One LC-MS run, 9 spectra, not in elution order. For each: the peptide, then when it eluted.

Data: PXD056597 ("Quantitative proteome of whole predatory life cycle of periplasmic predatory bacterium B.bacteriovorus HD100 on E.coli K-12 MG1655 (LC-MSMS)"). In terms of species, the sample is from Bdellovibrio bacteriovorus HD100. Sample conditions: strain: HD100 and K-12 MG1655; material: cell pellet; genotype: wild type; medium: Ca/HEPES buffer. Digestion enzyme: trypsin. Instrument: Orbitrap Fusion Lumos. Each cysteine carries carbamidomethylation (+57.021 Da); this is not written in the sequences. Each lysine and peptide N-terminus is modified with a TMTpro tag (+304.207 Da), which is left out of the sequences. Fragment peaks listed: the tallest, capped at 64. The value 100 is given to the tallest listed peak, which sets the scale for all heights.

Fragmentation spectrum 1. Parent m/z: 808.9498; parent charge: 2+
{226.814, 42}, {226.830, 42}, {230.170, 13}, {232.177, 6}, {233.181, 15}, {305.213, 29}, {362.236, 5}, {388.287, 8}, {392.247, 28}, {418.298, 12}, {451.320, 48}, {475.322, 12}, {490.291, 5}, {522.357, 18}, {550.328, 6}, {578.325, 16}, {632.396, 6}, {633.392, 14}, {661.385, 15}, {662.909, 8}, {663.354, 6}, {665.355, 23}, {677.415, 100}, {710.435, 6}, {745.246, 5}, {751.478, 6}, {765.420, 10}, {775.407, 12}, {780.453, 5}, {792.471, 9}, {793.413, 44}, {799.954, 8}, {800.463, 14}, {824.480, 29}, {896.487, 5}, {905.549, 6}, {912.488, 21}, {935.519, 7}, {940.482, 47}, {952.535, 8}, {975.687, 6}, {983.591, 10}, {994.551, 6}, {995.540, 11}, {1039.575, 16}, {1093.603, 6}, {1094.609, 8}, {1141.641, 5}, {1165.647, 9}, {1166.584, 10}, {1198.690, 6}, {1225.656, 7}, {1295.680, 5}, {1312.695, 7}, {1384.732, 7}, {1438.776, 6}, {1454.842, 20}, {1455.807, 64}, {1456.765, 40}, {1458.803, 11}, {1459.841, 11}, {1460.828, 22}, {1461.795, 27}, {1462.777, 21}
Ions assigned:
* 451.320 = y1 +K
* 677.415 = y3 +PE
* 824.480 = y4 +F
* 952.535 = y5 +Q
* 1039.575 = y6 +S
* 1225.656 = y7 +W
* 392.247 = b1 +S
* 578.325 = b2 +W
* 665.355 = b3 +S
* 793.413 = b4 +Q
* 940.482 = b5 +F
* 1166.584 = b7 +PE
* 935.519 = y5-NH3
* 775.407 = b4-H2O
* 550.328 = a2
* 765.420 = a4
* 912.488 = a5
* 799.954 = parent-H2O++
* 305.213 = tag ion
* 800.463 = parent-H2O++ M+1
Peptide: SWSQFPEK
Confidence: confident, 99%
Next best: none
Retention time: 65.0 min

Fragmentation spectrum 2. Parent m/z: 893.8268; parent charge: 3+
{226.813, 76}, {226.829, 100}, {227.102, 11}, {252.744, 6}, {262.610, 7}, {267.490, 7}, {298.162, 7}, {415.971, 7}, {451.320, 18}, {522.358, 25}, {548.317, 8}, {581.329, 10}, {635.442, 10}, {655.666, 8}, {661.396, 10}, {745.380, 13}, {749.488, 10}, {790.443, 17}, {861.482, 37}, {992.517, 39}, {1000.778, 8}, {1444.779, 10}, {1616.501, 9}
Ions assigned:
* 451.320 = y1 +K
* 522.358 = y2 +A
* 635.442 = y3 +L
* 749.488 = y4 +N
* 548.317 = b2 +GW
* 661.396 = b3 +I
* 790.443 = b4 +E
* 861.482 = b5 +A
* 992.517 = b6 +M
* 1444.779 = b10
* 227.102 = int. PE
* 581.329 = int. PELIQ
Peptide: GWIEAMPELIQQTENLAK
Confidence: confident, 99%
Next best: none
Retention time: 93.6 min

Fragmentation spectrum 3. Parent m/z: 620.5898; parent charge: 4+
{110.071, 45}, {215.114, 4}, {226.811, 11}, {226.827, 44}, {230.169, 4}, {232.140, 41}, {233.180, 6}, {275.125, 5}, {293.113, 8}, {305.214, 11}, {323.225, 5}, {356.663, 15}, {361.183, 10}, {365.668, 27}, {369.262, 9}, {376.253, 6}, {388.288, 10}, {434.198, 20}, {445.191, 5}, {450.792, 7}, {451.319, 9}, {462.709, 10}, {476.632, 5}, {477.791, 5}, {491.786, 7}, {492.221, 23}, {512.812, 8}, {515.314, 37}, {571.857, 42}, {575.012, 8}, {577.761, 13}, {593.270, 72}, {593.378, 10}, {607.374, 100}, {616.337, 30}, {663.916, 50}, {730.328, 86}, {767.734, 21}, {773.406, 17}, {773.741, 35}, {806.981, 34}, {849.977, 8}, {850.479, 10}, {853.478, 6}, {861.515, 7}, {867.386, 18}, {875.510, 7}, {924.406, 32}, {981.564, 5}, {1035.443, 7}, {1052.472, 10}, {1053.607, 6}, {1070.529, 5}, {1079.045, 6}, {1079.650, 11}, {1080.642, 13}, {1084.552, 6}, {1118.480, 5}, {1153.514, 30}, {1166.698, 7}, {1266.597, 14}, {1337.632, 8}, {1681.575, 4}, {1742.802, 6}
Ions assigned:
* 232.140 = y2 +GR
* 361.183 = y3 +E
* 492.221 = y4 +M
* 593.270 = y5 +T
* 730.328 = y6 +H
* 365.668 = y6++
* 867.386 = y7 +H
* 434.198 = y7++
* 924.406 = y8 +G
* 462.709 = y8++
* 1052.472 = y9 +Q
* 1153.514 = y10 +T
* 1266.597 = y11 +I
* 1337.632 = y12 +A
* 369.262 = b1++ +K
* 450.792 = b2++ +Y
* 515.314 = b3++ +E
* 571.857 = b4++ +L
* 607.374 = b5++ +A
* 663.916 = b6++ +I
* 806.981 = b9++ +TQG
* 875.510 = b10++ +H
* 215.114 = y2-NH3
* 356.663 = y6-H2O++
* 1035.443 = y9-NH3
* 616.337 = parent-NH3++++
* 275.125 = int. HH
* 293.113 = int. YE
* 110.071 = imm. H
* 305.214 = tag ion
Peptide: KYELAITQGHHTMEGR
Confidence: confident, 99%
Next best: none
Retention time: 50.1 min

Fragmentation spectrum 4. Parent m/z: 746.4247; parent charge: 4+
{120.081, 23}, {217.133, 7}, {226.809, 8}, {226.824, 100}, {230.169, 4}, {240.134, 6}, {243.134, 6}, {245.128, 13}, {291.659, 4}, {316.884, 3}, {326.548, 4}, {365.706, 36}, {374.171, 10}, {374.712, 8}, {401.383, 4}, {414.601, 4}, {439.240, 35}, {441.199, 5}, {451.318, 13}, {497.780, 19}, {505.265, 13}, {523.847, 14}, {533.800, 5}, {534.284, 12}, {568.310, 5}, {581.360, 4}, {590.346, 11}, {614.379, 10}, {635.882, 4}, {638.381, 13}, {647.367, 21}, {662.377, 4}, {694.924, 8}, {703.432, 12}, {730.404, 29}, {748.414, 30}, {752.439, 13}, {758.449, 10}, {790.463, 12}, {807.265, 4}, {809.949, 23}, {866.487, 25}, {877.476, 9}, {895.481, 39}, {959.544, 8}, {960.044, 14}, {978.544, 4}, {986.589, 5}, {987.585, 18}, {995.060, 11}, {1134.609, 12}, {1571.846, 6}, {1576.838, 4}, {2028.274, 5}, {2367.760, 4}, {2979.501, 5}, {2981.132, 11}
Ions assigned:
* 451.318 = y1 +K
* 614.379 = y2 +Y
* 523.847 = y3++ +K
* 581.360 = y4++ +D
* 638.381 = y5++ +N
* 694.924 = y6++ +I
* 752.439 = y7++ +D
* 809.949 = y8++ +D
* 866.487 = y9++ +I
* 959.544 = y11++ +SV
* 995.060 = y12++ +A
* 534.284 = b2 +DN
* 647.367 = b3 +L
* 748.414 = b4 +T
* 895.481 = b5 +F
* 730.404 = b4-H2O
* 877.476 = b5-H2O
* 1134.609 = b8-H2O
* 1576.838 = b12-H2O
* 662.377 = int. NDK
* 120.081 = imm. F
* 960.044 = y11++ M+1
Peptide: DNLTFVASVIDDINDKYK
Confidence: probable, 90%
Next best: none
Retention time: 91.3 min

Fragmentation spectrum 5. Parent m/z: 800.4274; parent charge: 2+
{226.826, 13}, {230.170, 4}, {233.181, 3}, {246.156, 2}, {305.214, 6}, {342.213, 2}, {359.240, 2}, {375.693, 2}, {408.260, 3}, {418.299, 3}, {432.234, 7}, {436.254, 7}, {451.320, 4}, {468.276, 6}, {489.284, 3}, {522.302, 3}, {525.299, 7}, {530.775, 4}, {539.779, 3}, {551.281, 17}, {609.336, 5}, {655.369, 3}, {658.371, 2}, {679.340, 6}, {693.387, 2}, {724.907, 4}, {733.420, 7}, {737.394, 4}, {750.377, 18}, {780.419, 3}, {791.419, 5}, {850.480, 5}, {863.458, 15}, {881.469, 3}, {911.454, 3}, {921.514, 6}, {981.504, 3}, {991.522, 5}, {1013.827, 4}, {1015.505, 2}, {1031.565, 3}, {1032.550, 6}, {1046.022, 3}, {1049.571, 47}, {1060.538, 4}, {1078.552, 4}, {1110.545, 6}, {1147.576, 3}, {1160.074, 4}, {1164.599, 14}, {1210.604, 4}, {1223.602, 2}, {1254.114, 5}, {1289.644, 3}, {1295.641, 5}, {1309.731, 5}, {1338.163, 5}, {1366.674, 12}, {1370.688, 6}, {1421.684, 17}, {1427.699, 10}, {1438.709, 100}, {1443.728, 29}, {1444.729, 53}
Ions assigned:
* 246.156 = y2 +AR
* 359.240 = y3 +L
* 522.302 = y4 +Y
* 609.336 = y5 +S
* 737.394 = y6 +Q
* 850.480 = y7 +L
* 921.514 = y8 +A
* 1049.571 = y9 +Q
* 1164.599 = y10 +D
* 436.254 = b1 +M
* 551.281 = b2 +D
* 679.340 = b3 +Q
* 750.377 = b4 +A
* 863.458 = b5 +L
* 991.522 = b6 +Q
* 1078.552 = b7 +S
* 342.213 = y3-NH3
* 1031.565 = y9-H2O
* 1032.550 = y9-NH3
* 1147.576 = y10-NH3
* 1060.538 = b7-H2O
* 1223.602 = b8-H2O
* 408.260 = a1
* 791.419 = parent-H2O++
* 305.214 = tag ion
Peptide: MDQALQSYLAR
Confidence: confident, 99%
Next best: none
Retention time: 73.2 min

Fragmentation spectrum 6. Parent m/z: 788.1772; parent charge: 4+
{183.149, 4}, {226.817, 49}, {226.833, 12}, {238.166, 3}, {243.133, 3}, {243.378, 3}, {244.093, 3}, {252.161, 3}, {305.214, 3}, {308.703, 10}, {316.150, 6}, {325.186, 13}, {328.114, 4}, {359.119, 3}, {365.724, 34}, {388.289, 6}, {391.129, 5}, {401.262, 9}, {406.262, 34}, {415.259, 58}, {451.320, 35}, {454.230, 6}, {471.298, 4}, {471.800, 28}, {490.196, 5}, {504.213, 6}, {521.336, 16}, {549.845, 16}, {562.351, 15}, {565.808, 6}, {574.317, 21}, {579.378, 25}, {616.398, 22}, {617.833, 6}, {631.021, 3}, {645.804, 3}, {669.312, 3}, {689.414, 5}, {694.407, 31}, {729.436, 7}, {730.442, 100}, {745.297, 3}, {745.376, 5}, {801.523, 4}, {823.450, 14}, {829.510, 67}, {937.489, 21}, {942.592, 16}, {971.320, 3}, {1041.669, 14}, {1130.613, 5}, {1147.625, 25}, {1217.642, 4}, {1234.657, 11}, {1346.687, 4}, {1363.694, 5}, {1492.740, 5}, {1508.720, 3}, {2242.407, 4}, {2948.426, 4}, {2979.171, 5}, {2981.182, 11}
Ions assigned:
* 451.320 = y1 +K
* 579.378 = y2 +Q
* 694.407 = y3 +D
* 823.450 = y4 +E
* 937.489 = y5 +N
* 1147.625 = y7 +PL
* 574.317 = y7++
* 1234.657 = y8 +S
* 617.833 = y8++
* 1363.694 = y9 +E
* 1492.740 = y10 +E
* 406.262 = b1 +T
* 616.398 = b3 +PL
* 730.442 = b4 +N
* 829.510 = b5 +V
* 942.592 = b6 +I
* 1041.669 = b7 +V
* 562.351 = y2-NH3
* 565.808 = y7-NH3++
* 1217.642 = y8-NH3
* 243.133 = int. LE
* 244.093 = int. NE
* 316.150 = int. SDL
* 325.186 = int. PLN
* 359.119 = int. NED
* 391.129 = int. GMSD
* 454.230 = int. PLNE
* 305.214 = tag ion
Peptide: TPLNVIVGMSDLLEESPLNEDQK
Confidence: confident, 99%
Next best: none
Retention time: 97.7 min

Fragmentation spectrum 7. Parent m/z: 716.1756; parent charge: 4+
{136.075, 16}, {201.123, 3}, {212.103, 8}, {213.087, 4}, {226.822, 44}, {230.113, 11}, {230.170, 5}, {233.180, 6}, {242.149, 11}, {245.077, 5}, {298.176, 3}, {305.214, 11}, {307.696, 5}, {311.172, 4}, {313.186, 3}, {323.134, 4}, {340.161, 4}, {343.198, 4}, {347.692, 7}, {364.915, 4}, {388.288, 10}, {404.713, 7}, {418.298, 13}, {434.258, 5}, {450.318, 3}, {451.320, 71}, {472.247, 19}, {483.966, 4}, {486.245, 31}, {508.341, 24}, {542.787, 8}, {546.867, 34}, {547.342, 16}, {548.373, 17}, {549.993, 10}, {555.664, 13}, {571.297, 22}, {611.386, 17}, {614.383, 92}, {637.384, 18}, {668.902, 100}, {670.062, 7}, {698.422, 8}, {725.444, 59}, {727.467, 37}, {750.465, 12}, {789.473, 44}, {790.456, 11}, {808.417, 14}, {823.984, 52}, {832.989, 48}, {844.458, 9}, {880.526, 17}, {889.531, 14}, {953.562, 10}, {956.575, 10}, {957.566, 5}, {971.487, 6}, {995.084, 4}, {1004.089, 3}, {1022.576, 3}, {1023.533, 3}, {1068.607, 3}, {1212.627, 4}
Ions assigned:
* 451.320 = y1 +K
* 614.383 = y2 +Y
* 307.696 = y2++
* 727.467 = y3 +L
* 956.575 = y5 +TQ
* 418.298 = b1 +L
* 547.342 = b2 +E
* 546.867 = b4++ +LK
* 611.386 = b5++ +E
* 668.902 = b6++ +D
* 725.444 = b7++ +I
* 789.473 = b8++ +Q
* 832.989 = b9++ +S
* 889.531 = b10++ +I
* 953.562 = b11++ +Q
* 1004.089 = b12++ +T
* 823.984 = b9-H2O++
* 880.526 = b10-H2O++
* 995.084 = b12-H2O++
* 201.123 = int. SI
* 212.103 = int. QT-H2O
* 230.113 = int. QT
* 242.149 = int. IQ
* 245.077 = int. ED
* 343.198 = int. IQT
* 136.075 = imm. Y
* 305.214 = tag ion
Peptide: LELKEDIQSIQTQLYK
Confidence: confident, 99%
Next best: none
Likely interfering peptide: EIM(ox)NYIGALALEGK/3 at m/z 716.07, with y2 508.341, y3 637.384, y4 750.465, b4 808.417, b5 971.487, b8 1212.627
Retention time: 85.3 min

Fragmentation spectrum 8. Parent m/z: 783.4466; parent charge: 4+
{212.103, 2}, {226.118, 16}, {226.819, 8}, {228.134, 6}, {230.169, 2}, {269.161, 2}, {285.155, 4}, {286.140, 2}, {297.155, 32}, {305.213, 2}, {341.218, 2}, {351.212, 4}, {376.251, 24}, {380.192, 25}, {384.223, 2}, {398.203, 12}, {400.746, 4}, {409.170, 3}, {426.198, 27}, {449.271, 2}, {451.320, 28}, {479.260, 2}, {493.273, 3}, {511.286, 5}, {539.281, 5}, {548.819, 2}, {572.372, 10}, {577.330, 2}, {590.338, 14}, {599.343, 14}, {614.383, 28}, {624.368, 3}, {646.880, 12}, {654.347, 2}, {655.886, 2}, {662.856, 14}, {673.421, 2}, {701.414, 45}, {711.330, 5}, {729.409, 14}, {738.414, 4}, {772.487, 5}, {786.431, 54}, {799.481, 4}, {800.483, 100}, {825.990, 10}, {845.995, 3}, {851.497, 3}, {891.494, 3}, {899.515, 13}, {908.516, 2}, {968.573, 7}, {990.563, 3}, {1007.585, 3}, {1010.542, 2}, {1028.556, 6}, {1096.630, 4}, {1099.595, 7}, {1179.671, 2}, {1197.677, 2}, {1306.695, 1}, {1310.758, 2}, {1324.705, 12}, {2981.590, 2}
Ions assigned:
* 451.320 = y1 +K
* 614.383 = y2 +Y
* 729.409 = y3 +D
* 786.431 = y4 +G
* 899.515 = y5 +I
* 1028.556 = y6 +E
* 1099.595 = y7 +A
* 1324.705 = y9 +PQ
* 662.856 = y9++
* 376.251 = b1 +A
* 572.372 = b3 +PV
* 701.414 = b4 +E
* 800.483 = b5 +V
* 968.573 = b7 +PA
* 1096.630 = b8 +Q
* 1197.677 = b9 +T
* 1310.758 = b10 +L
* 1010.542 = y6-H2O
* 1306.695 = y9-H2O
* 654.347 = y9-NH3++
* 1179.671 = b9-H2O
* 673.421 = a4
* 772.487 = a5
* 226.118 = int. PQ
* 228.134 = int. LN
* 285.155 = int. NLG
* 286.140 = int. IGD
* 297.155 = int. PAQ
* 341.218 = int. LLN
* 384.223 = int. NLGV
* 398.203 = int. PAQT
* 426.198 = int. PQAE
* 511.286 = int. PAQTL
* 539.281 = int. PQAEI
* 624.368 = int. PAQTLL
* 305.213 = tag ion
Peptide: APVEVPAQTLLNLGVPQAEIGDYK
Confidence: confident, 99%
Next best: none
Retention time: 89.2 min

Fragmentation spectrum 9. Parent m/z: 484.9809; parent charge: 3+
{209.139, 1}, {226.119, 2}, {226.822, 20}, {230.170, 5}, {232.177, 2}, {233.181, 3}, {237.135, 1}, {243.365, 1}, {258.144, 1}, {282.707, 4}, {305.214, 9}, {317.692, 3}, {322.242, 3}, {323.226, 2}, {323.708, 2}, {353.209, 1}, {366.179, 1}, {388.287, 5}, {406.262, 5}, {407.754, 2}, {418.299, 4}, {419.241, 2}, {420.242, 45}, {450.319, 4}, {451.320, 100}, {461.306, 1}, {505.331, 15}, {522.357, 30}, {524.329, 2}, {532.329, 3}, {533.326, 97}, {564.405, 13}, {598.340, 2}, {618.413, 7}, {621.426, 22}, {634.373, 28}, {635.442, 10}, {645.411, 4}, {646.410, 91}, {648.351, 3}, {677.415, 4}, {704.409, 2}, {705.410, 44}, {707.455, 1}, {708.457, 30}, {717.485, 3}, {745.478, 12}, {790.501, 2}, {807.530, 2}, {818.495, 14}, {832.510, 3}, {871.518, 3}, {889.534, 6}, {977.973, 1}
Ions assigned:
* 451.320 = y1 +K
* 564.405 = y2 +L
* 282.707 = y2++
* 621.426 = y3 +G
* 708.457 = y4 +S
* 807.530 = y5 +V
* 420.242 = b1 +D
* 533.326 = b2 +I
* 646.410 = b3 +I
* 745.478 = b4 +V
* 832.510 = b5 +S
* 889.534 = b6 +G
* 790.501 = y5-NH3
* 871.518 = b6-H2O
* 505.331 = a2
* 618.413 = a3
* 717.485 = a4
* 258.144 = int. SGL
* 305.214 = tag ion
Peptide: DIIVSGLK
Confidence: confident, 99%
Next best: none
Likely interfering peptide: TVEAILAK/3 at m/z 484.98, with y2 522.357, b3 634.373, y3 635.442, b4 705.410, b5 818.495
Retention time: 71.5 min